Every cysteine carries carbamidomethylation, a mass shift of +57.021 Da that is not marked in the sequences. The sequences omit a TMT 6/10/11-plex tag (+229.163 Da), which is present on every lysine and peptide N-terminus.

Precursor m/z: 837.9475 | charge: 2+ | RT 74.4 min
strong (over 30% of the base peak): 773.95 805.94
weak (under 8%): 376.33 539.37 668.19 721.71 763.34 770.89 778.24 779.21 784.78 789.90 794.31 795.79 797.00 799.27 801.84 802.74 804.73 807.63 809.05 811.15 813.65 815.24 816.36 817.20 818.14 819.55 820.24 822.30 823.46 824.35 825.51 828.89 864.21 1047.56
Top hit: LQM[Oxidation]ELM[Oxidation]EYK, probable, 90%
PTMs: oxidation on M3 and oxidation on M6
Chemical formula: C68[13C]8H125N13[15N]2O22S2
Precursor error: +1.8 ppm
Cleavages seen: 0 of 8
Residues the ladder does not order: L1-K9
Ions assigned: p-H2O++ at 828.89

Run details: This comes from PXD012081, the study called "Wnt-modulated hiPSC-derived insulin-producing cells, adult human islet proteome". Species sampled: Homo sapiens. Recorded for this sample: run type: fraction series; material: hiPSC-derived pancreatic endocrine cells and adult pancreatic islets (mixed in TMT pool); extract: basic pH reversed-phase peptide fraction. Cleaved with trypsin. MS instrument: Orbitrap Fusion | fragmentation: CID. Fragments were measured at unit resolution, so match them within 0.5 m/z.